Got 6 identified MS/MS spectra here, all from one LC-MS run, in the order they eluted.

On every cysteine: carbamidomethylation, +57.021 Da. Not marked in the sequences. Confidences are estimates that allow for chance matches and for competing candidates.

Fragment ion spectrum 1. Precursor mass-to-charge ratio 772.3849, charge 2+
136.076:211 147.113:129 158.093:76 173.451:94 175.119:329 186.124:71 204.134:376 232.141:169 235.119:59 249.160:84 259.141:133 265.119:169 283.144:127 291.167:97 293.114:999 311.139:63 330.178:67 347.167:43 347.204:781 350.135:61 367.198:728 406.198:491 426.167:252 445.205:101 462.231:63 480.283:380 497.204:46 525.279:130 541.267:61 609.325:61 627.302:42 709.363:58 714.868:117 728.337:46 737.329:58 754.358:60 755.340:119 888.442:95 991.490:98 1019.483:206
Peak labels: y1 147.113; y3 291.167; y5 525.279; b11(2+) 627.302; y13(2+) 714.868; b8 888.442; a9 991.490; b9 1019.483
Rank 1: DVRDTSLTMPHGSK (confidence 0.90)
Theoretical neutral mass: 1542.7460 Da | Observed mass: 1542.755 Da

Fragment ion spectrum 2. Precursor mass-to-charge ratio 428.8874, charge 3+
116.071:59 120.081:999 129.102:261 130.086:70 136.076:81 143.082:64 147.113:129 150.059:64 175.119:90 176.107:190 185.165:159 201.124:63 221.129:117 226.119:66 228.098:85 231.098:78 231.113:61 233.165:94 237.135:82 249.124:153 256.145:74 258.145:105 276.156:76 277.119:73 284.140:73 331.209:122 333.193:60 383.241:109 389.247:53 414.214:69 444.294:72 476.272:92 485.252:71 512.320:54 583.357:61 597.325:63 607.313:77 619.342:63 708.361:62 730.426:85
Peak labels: Imm-F 120.081; y1-H2O 129.102; y1-NH3 130.086; y1 147.113; a2 233.165; y3 389.247; y5 619.342
Rank 1: LFEEFTENKK (confidence 0.90)
Theoretical neutral mass: 1283.6398 Da | Observed mass: 1283.640 Da

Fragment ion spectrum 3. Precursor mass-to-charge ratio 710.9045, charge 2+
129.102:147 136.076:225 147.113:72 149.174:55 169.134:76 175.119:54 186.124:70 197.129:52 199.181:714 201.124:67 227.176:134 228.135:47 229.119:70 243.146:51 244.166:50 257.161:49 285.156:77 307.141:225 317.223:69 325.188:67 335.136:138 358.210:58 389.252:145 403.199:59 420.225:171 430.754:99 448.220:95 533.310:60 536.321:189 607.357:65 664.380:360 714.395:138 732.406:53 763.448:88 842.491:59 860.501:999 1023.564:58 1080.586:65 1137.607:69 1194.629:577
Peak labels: y1-H2O 129.102; Imm-Y 136.076; y1 147.113; int PV-CO 169.134; int GK 186.124; int PV 197.129; a2 199.181; b2 227.176; int IGG 228.135; int GGK 243.146; int IGGG 285.156; int PVGA 325.188; int GGGY 335.136; y4 389.252; y9(2+) 430.754; y5 536.321; y6 607.357; y7 664.380; y8 763.448; y9 860.501; y10 1023.564; y11 1080.586; y12 1137.607; y13 1194.629
Rank 1: IIGGGYPVGAFGGKK (confidence 0.99)
Theoretical neutral mass: 1419.7874 Da | Observed mass: 1419.794 Da

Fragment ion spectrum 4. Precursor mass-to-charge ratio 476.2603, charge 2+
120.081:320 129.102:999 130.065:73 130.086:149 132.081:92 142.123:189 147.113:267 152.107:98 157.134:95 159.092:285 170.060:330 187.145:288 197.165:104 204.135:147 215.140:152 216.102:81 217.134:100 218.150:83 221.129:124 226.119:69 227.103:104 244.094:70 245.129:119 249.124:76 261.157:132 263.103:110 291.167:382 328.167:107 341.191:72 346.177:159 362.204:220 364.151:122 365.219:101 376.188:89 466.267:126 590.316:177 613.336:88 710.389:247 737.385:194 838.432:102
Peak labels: Imm-F 120.081; y1-H2O 129.102; y1-NH3 130.086; y1 147.113; a2 187.145; y2 204.135; b2 215.140; y3 291.167; b3 362.204; int TFD 364.151; int FDL 376.188; b5 590.316; y7 737.385; y8 838.432
Rank 1: LTFDLASGK (confidence 0.99)
Theoretical neutral mass: 950.5073 Da | Observed mass: 950.506 Da
Apparently also in the isolation window: KLPFTFAK, charge 2, m/z 476.29; its peaks: y2 218.150; y3 365.219; y4 466.267; y5 613.336; y6 710.389

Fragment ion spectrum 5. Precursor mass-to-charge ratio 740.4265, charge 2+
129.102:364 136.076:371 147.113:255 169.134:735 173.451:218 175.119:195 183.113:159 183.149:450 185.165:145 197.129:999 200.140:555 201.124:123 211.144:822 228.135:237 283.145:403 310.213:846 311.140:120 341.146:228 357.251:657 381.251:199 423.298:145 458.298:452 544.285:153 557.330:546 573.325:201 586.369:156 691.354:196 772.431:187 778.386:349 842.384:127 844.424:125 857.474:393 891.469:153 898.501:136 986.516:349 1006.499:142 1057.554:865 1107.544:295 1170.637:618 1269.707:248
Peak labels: y1-H2O 129.102; y1 147.113; int PV-CO 169.134; a2 183.149; int PV 197.129; int NI-CO 200.140; b2 211.144; int NI 228.135; b3 310.213; y3 357.251; int PVIA 381.251; b4 423.298; y4 458.298; y5 573.325; y8 857.474; y9 986.516; y10 1057.554; y11 1170.637; y12 1269.707
Rank 1: IPVIAEGNIDTPLK (confidence 0.99)
Theoretical neutral mass: 1478.8344 Da | Observed mass: 1478.838 Da

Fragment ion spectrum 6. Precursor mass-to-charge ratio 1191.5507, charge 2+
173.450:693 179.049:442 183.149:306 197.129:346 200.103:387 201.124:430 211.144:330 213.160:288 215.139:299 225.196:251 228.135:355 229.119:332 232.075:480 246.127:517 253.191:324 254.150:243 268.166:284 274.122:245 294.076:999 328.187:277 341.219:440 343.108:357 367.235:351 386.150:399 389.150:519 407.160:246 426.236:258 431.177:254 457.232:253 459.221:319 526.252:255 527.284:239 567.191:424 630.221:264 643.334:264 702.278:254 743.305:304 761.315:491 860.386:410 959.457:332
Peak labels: y1 179.049; y2 294.076; int DIV 328.187; b4-H2O 386.150; y3-H2O 389.150; y3 407.160; int SVED 431.177; int VEDI 457.232; y4 567.191; b6-H2O 630.221; b7-H2O 743.305; b7 761.315; b8 860.386; b9 959.457
Rank 1: GCSVEDIVVLTAITSAQACIDC (confidence 0.90)
Theoretical neutral mass: 2381.0913 Da | Observed mass: 2381.087 Da

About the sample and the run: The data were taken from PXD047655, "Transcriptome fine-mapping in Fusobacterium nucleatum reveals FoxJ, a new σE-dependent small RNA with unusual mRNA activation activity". Sampled organism(s): Fusobacterium nucleatum subsp. nucleatum ATCC 23726. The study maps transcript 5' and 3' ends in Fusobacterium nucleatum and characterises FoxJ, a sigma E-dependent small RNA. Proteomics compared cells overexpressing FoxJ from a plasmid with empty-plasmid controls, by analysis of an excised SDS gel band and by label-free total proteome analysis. Recorded for this sample: strain: ATCC 23726; material: cells; genome: NZ_CP028109.1. Cleavage enzyme: trypsin. How were the spectra acquired? On Orbitrap Fusion, using HCD.